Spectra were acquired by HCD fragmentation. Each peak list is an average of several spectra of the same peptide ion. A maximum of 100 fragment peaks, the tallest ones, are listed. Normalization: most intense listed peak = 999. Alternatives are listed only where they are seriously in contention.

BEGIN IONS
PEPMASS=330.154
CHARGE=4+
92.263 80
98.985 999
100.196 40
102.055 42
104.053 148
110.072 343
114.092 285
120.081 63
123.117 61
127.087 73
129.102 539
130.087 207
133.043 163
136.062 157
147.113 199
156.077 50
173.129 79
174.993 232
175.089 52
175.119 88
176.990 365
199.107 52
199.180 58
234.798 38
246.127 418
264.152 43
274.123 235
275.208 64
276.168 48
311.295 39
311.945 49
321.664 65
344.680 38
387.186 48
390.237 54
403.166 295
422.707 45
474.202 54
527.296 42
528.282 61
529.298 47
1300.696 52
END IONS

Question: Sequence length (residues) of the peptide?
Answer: It contains 11 residues.

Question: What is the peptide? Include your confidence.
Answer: C[Carbamidomethyl]LEAAMDHDKK, 0.99

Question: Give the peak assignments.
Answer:
- y_1-H2O, 129.102
- a_2, 246.127
- imm. H, 110.072
- b_3, 403.166
- b_2, 274.123
- y_1-NH3, 130.087
- y_1, 147.113
- a_1, 133.043
- imm. M, 104.053
- y_5++, 321.664
- y_2, 275.208
- y_3, 390.237
- b_4, 474.202
- y_6++, 387.186
- y_7++, 422.707
- y_4++, 264.152
- imm. E, 102.055
- y_4, 527.296

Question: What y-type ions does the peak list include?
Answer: y1, y2, y3, y4, y5, y6 and y7.

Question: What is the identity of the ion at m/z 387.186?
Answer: The annotation at m/z 387.186 is y_6++, which stands for the last 6 residues (MDHDKK), charge 2+.

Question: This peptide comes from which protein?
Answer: Lon protease (lon, P0A9M0), residues 39 to 49.